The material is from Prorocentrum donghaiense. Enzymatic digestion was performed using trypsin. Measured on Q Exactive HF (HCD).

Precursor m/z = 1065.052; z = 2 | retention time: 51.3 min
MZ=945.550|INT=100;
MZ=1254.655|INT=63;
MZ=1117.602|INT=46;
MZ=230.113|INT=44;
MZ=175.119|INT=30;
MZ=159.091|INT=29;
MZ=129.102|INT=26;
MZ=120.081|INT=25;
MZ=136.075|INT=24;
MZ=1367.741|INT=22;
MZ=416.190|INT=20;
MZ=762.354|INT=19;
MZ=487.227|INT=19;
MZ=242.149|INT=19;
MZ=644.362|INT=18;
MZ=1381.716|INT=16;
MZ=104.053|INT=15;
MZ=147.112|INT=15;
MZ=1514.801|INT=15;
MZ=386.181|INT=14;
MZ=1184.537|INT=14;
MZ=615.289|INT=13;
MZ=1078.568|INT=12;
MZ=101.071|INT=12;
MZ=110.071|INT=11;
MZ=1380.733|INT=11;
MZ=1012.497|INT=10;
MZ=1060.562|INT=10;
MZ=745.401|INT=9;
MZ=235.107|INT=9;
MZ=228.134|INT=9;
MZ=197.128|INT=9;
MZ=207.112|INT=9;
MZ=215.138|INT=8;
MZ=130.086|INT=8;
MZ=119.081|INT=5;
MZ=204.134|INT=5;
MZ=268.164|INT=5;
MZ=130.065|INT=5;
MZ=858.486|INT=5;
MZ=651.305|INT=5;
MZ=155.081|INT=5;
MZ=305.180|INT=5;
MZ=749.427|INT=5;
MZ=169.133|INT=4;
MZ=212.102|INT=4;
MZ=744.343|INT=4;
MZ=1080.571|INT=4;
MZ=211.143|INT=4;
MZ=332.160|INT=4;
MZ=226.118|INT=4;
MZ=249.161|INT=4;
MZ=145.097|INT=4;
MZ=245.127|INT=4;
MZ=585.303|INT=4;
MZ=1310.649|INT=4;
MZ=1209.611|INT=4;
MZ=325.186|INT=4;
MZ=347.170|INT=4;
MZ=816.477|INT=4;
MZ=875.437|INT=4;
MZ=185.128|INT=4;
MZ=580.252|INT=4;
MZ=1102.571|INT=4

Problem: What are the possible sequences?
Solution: TQWAQFIHGDPVFSNIIR (0.99)

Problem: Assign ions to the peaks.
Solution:
ion	m/z
y1+	175.12
y6+	749.43
y8+	945.55
y9+	1060.56
y10+	1117.60
y11+	1254.66
y12+	1367.74
y13+	1514.80
b2+	230.11
b3+	416.19
b4+	487.23
b5+	615.29
b6+	762.35
b7+	875.44
b8+	1012.50
b10+	1184.54
b2-H2O+	212.10
b6-H2O+	744.34
internal PV-CO	169.13
internal PV	197.13
internal FS-CO	207.11
internal NI	228.13
internal FS	235.11
internal AQF	347.17
internal QWA	386.18
imm Q	101.07
imm H	110.07
imm F	120.08
imm W	159.09

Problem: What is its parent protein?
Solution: Aminoglycoside phosphotransferase domain-containing protein (PCOR1329_LOCUS36184, A0ABN9T6Z2, Prorocentrum cordatum), residues 418 to 435.

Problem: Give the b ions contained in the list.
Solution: b2, b3, b4, b5, b6, b7, b8 and b10.

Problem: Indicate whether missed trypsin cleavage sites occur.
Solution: Count: 0.